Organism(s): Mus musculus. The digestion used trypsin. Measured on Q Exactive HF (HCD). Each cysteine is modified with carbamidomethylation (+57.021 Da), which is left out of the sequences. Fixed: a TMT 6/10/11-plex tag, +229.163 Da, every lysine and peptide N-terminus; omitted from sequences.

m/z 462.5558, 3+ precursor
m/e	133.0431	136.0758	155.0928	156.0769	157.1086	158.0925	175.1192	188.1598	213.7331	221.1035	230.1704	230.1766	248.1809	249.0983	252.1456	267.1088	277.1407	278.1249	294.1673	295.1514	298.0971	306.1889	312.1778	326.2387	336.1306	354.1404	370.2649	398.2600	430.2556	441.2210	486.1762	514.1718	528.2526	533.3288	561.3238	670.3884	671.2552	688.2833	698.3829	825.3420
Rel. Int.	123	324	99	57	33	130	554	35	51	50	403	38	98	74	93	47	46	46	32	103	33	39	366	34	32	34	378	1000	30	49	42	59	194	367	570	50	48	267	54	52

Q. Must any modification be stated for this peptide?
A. None.

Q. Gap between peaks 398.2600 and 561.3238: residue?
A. The match is tyrosine (Y): gap 163.0638, residue mass 163.0633.

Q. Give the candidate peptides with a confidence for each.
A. PAYHCSEHR (prob. 0.99)

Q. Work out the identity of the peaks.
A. 133.0431 (C(cam) immonium); 136.0758 (Y immonium); 157.1086 (y1-H2O); 158.0925 (y1-NH3); 175.1192 (y1); 230.1704 (cleaved tag); 249.0983 (int EH-H2O); 267.1088 (int EH); 294.1673 (y2-H2O); 295.1514 (y2-NH3); 298.0971 (int HC); 312.1778 (y2); 336.1306 (y5-NH3^2); 354.1404 (int SEH); 370.2649 (a2); 398.2600 (b2); 441.2210 (y3); 514.1718 (int HCSE); 528.2526 (y4); 533.3288 (a3); 561.3238 (b3); 670.3884 (a4); 671.2552 (y5-NH3); 688.2833 (y5); 698.3829 (b4); 825.3420 (y6)

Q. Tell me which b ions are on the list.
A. b2, b3 and b4.

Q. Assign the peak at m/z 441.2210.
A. The signal at m/z 441.2210 is annotated y3: the last 3 residues (EHR), charge 1+.